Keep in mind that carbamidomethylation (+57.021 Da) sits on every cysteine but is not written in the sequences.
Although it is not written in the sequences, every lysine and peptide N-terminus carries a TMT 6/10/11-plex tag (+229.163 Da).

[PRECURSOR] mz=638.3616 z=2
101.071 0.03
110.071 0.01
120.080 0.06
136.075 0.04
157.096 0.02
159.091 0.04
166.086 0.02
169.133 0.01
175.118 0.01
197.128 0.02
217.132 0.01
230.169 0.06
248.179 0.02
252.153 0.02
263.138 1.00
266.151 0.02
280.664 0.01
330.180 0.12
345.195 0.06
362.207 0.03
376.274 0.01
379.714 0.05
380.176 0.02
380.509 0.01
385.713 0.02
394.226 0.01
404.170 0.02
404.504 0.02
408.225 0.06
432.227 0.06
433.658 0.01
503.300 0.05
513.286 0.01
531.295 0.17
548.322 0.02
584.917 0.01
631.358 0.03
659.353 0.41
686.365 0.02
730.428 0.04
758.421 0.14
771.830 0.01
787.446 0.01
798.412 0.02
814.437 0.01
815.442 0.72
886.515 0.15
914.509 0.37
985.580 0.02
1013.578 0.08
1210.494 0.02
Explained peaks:
- y1 +F, 166.086
- y2 +P, 263.138
- y3 +V, 362.207
- b1 +D, 345.195
- b2 +S, 432.227
- b3 +V, 531.295
- b4 +Q, 659.353
- b5 +V, 758.421
- b6 +G, 815.442
- b7 +V, 914.509
- b8 +V, 1013.578
- b3-18, 513.286
- b6-17, 798.412
- a3, 503.300
- a4, 631.358
- a5, 730.428
- a6, 787.446
- a7, 886.515
- a8, 985.580
- VG internal, 157.096
- VP-28 internal, 169.133
- VP internal, 197.128
- Q immonium, 101.071
- F immonium, 120.080
- cleaved tag, 230.169
Peptide call: DSVQVGVVPF - almost certain, 99%
Modifications: only the fixed ones
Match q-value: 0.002
Observed mass: 1274.709 Da
Termini: one end was not made by the enzyme
Order taken from the database: none

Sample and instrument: The biological source of the sample is Nematostella vectensis. Conditions of this sample: material: decellularized mesoglea (extracellular matrix). Protease: trypsin. The instrument in this experiment was Q Exactive.